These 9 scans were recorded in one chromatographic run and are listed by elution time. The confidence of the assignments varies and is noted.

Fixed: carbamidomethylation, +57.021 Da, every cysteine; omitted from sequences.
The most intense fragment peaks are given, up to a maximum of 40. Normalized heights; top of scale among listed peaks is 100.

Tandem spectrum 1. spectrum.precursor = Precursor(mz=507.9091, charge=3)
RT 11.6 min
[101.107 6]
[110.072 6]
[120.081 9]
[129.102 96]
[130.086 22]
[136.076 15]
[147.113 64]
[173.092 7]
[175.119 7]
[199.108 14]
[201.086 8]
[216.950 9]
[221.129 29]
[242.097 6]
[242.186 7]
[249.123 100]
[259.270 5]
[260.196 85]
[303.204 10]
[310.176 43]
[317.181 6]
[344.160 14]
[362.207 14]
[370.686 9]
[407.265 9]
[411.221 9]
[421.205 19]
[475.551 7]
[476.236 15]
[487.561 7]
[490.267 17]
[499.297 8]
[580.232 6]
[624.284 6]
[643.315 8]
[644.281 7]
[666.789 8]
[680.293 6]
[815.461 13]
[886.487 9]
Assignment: no reliable match

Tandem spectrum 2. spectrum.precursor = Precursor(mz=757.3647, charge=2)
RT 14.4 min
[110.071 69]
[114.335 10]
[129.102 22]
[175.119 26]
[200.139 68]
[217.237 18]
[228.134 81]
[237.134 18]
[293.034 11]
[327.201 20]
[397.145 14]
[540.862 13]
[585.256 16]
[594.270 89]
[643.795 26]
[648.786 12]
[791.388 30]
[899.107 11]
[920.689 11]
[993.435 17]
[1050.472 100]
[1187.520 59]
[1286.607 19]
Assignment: NIVHGSDSLESAER (90%)
Marked peaks:
[110.071 69] imm H
[114.335 10] unassigned
[129.102 22] unassigned
[175.119 26] y(1)
[200.139 68] a(2)
[217.237 18] unassigned
[228.134 81] b(2)
[237.134 18] internal VH
[293.034 11] unassigned
[327.201 20] b(3)
[397.145 14] internal HGSD
[540.862 13] unassigned
[585.256 16] y(11)-H2O++
[594.270 89] y(11)++
[643.795 26] y(12)++
[648.786 12] unassigned
[791.388 30] y(7)
[899.107 11] unassigned
[920.689 11] unassigned
[993.435 17] y(9)
[1050.472 100] y(10)
[1187.520 59] y(11)
[1286.607 19] y(12)

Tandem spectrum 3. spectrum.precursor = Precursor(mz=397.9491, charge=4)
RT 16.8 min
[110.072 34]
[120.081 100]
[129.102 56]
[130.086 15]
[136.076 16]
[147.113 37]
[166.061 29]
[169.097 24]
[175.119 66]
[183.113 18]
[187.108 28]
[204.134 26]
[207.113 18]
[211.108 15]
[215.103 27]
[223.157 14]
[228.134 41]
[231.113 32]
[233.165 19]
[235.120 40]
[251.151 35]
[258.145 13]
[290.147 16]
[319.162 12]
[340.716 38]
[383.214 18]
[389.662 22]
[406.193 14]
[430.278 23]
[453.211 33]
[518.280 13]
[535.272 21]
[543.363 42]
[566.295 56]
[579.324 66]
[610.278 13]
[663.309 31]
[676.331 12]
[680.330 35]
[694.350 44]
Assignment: VPHSPDKFAGFSDGK (90%)
Marked peaks:
[110.072 34] imm H
[120.081 100] imm F
[129.102 56] y(1)-H2O
[130.086 15] y(1)-NH3
[136.076 16] unassigned
[147.113 37] y(1)
[166.061 29] unassigned
[169.097 24] unassigned
[175.119 66] unassigned
[183.113 18] unassigned
[187.108 28] y(2)-NH3
[204.134 26] y(2)
[207.113 18] unassigned
[211.108 15] unassigned
[215.103 27] unassigned
[223.157 14] unassigned
[228.134 41] unassigned
[231.113 32] unassigned
[233.165 19] unassigned
[235.120 40] unassigned
[251.151 35] unassigned
[258.145 13] unassigned
[290.147 16] unassigned
[319.162 12] y(3)
[340.716 38] unassigned
[383.214 18] unassigned
[389.662 22] unassigned
[406.193 14] y(4)
[430.278 23] unassigned
[453.211 33] unassigned
[518.280 13] unassigned
[535.272 21] unassigned
[543.363 42] unassigned
[566.295 56] unassigned
[579.324 66] unassigned
[610.278 13] y(6)
[663.309 31] y(7)-H2O
[676.331 12] unassigned
[680.330 35] unassigned
[694.350 44] unassigned

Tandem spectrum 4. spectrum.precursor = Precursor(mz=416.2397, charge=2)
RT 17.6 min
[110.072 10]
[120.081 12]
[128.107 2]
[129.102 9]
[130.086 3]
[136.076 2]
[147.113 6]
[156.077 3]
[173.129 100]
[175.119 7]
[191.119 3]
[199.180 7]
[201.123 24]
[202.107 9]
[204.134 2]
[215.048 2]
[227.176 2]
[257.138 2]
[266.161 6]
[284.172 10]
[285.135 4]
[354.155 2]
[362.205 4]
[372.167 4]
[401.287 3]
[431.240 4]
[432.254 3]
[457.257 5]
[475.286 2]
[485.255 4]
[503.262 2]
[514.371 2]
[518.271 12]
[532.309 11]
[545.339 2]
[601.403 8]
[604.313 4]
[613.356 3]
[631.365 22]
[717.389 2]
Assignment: SLISFHK (90%)
Marked peaks:
[110.072 10] imm H
[120.081 12] imm F
[128.107 2] unassigned
[129.102 9] y(1)-H2O
[130.086 3] y(1)-NH3
[136.076 2] unassigned
[147.113 6] y(1)
[156.077 3] unassigned
[173.129 100] a(2)
[175.119 7] unassigned
[191.119 3] unassigned
[199.180 7] internal LI-CO
[201.123 24] b(2)
[202.107 9] unassigned
[204.134 2] unassigned
[215.048 2] unassigned
[227.176 2] internal LI
[257.138 2] internal FH-CO
[266.161 6] y(2)-H2O
[284.172 10] y(2)
[285.135 4] internal FH
[354.155 2] internal SFH-H2O
[362.205 4] unassigned
[372.167 4] internal SFH
[401.287 3] unassigned
[431.240 4] y(3)
[432.254 3] unassigned
[457.257 5] unassigned
[475.286 2] unassigned
[485.255 4] unassigned
[503.262 2] unassigned
[514.371 2] unassigned
[518.271 12] y(4)
[532.309 11] unassigned
[545.339 2] unassigned
[601.403 8] unassigned
[604.313 4] unassigned
[613.356 3] unassigned
[631.365 22] unassigned
[717.389 2] unassigned

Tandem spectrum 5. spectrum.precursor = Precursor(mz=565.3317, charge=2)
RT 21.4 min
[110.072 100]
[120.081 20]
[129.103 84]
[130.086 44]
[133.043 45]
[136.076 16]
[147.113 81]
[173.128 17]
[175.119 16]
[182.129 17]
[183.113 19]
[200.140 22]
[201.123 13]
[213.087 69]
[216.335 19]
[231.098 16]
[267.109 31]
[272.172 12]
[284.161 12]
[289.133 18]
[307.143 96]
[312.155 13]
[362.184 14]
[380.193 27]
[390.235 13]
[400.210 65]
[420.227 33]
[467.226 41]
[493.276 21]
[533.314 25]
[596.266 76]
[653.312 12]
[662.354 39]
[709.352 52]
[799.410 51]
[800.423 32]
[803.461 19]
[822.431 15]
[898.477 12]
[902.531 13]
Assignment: QVVSNVLGSVK (85%); else none of these (15%)
Marked peaks:
[110.072 100] unassigned
[120.081 20] unassigned
[129.103 84] y(1)-H2O
[130.086 44] y(1)-NH3
[133.043 45] unassigned
[136.076 16] unassigned
[147.113 81] y(1)
[173.128 17] unassigned
[175.119 16] unassigned
[182.129 17] unassigned
[183.113 19] unassigned
[200.140 22] a(2)
[201.123 13] unassigned
[213.087 69] unassigned
[216.335 19] unassigned
[231.098 16] unassigned
[267.109 31] unassigned
[272.172 12] unassigned
[284.161 12] unassigned
[289.133 18] unassigned
[307.143 96] unassigned
[312.155 13] unassigned
[362.184 14] unassigned
[380.193 27] unassigned
[390.235 13] y(4)
[400.210 65] unassigned
[420.227 33] unassigned
[467.226 41] unassigned
[493.276 21] unassigned
[533.314 25] unassigned
[596.266 76] unassigned
[653.312 12] unassigned
[662.354 39] unassigned
[709.352 52] unassigned
[799.410 51] unassigned
[800.423 32] unassigned
[803.461 19] y(8)
[822.431 15] unassigned
[898.477 12] unassigned
[902.531 13] y(9)

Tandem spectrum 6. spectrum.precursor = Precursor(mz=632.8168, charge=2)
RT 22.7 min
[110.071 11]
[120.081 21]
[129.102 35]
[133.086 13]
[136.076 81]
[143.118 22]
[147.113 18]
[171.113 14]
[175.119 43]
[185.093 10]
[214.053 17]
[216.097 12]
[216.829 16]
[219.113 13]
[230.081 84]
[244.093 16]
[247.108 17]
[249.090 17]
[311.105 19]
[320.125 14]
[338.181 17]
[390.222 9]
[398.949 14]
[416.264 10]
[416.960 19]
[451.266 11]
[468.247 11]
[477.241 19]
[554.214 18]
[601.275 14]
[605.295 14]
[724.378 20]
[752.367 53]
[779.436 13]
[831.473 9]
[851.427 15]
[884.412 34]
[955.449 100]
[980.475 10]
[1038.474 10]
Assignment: GLNEVFQSTNR (98%)
Marked peaks:
[110.071 11] unassigned
[120.081 21] imm F
[129.102 35] unassigned
[133.086 13] unassigned
[136.076 81] unassigned
[143.118 22] a(2)
[147.113 18] unassigned
[171.113 14] b(2)
[175.119 43] y(1)
[185.093 10] unassigned
[214.053 17] unassigned
[216.097 12] unassigned
[216.829 16] unassigned
[219.113 13] unassigned
[230.081 84] unassigned
[244.093 16] unassigned
[247.108 17] unassigned
[249.090 17] unassigned
[311.105 19] unassigned
[320.125 14] unassigned
[338.181 17] unassigned
[390.222 9] unassigned
[398.949 14] unassigned
[416.264 10] unassigned
[416.960 19] unassigned
[451.266 11] unassigned
[468.247 11] unassigned
[477.241 19] y(4)
[554.214 18] unassigned
[601.275 14] unassigned
[605.295 14] y(5)
[724.378 20] unassigned
[752.367 53] y(6)
[779.436 13] unassigned
[831.473 9] unassigned
[851.427 15] y(7)
[884.412 34] unassigned
[955.449 100] unassigned
[980.475 10] y(8)
[1038.474 10] unassigned

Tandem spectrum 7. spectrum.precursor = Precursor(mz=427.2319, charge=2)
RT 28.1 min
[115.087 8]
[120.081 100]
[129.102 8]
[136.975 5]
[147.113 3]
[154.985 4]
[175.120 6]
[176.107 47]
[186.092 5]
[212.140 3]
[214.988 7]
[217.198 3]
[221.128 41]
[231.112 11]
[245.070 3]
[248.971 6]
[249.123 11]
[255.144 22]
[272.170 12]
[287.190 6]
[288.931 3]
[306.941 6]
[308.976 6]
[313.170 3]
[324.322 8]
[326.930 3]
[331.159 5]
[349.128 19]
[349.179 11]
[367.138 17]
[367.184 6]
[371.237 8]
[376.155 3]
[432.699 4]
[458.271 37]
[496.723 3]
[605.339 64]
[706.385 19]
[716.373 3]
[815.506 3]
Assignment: FTFSVPR (98%)
Marked peaks:
[115.087 8] unassigned
[120.081 100] imm F
[129.102 8] unassigned
[136.975 5] unassigned
[147.113 3] unassigned
[154.985 4] unassigned
[175.120 6] y(1)
[176.107 47] unassigned
[186.092 5] unassigned
[212.140 3] unassigned
[214.988 7] unassigned
[217.198 3] unassigned
[221.128 41] a(2)
[231.112 11] b(2)-H2O
[245.070 3] unassigned
[248.971 6] unassigned
[249.123 11] b(2)
[255.144 22] y(2)-NH3
[272.170 12] y(2)
[287.190 6] unassigned
[288.931 3] unassigned
[306.941 6] unassigned
[308.976 6] unassigned
[313.170 3] unassigned
[324.322 8] unassigned
[326.930 3] unassigned
[331.159 5] unassigned
[349.128 19] unassigned
[349.179 11] unassigned
[367.138 17] unassigned
[367.184 6] unassigned
[371.237 8] y(3)
[376.155 3] unassigned
[432.699 4] unassigned
[458.271 37] y(4)
[496.723 3] unassigned
[605.339 64] y(5)
[706.385 19] y(6)
[716.373 3] unassigned
[815.506 3] unassigned

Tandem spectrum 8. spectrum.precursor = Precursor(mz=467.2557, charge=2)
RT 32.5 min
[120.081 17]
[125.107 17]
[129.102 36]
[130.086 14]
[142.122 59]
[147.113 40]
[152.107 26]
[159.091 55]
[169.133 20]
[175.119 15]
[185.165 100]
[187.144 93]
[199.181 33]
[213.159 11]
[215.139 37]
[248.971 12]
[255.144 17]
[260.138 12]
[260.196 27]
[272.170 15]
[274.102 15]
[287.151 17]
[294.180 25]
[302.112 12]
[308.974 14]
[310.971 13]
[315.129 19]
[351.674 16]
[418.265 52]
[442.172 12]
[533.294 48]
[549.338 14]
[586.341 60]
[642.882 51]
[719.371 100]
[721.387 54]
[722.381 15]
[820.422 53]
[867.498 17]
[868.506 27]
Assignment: LTWDSALK (95%)
Marked peaks:
[120.081 17] unassigned
[125.107 17] unassigned
[129.102 36] y(1)-H2O
[130.086 14] y(1)-NH3
[142.122 59] unassigned
[147.113 40] y(1)
[152.107 26] unassigned
[159.091 55] imm W
[169.133 20] unassigned
[175.119 15] unassigned
[185.165 100] unassigned
[187.144 93] a(2)
[199.181 33] unassigned
[213.159 11] unassigned
[215.139 37] b(2)
[248.971 12] unassigned
[255.144 17] unassigned
[260.138 12] unassigned
[260.196 27] y(2)
[272.170 15] unassigned
[274.102 15] internal DSA
[287.151 17] unassigned
[294.180 25] unassigned
[302.112 12] internal WD
[308.974 14] unassigned
[310.971 13] unassigned
[315.129 19] unassigned
[351.674 16] y(6)-NH3++
[418.265 52] y(4)
[442.172 12] unassigned
[533.294 48] y(5)
[549.338 14] unassigned
[586.341 60] unassigned
[642.882 51] unassigned
[719.371 100] y(6)
[721.387 54] unassigned
[722.381 15] unassigned
[820.422 53] y(7)
[867.498 17] unassigned
[868.506 27] unassigned

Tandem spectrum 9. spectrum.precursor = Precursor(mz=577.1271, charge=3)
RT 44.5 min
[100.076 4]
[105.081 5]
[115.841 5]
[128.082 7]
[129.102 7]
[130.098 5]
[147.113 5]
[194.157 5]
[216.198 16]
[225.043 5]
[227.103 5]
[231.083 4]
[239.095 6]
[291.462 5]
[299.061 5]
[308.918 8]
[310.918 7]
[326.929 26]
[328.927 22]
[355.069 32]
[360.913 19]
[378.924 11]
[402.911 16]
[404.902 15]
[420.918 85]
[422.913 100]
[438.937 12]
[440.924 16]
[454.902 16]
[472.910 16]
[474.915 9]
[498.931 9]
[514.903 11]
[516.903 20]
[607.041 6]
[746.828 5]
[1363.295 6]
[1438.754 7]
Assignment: none found

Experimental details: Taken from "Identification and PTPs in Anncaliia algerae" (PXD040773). Sample from Anncaliia algerae. The study sought new polar tube proteins of the microsporidian Anncaliia algerae. Polar tubes were purified from germinated spores, and their proteins were extracted in three ways (total extract, SDS extract, and sequential SDS then DTT extract) and identified by LC-MS/MS. The sample: material: purified polar tubes from germinated spores; extract: 2.5% SDS extract. The peptides result from digestion with trypsin. Instrument and fragmentation method: Q Exactive HF, HCD.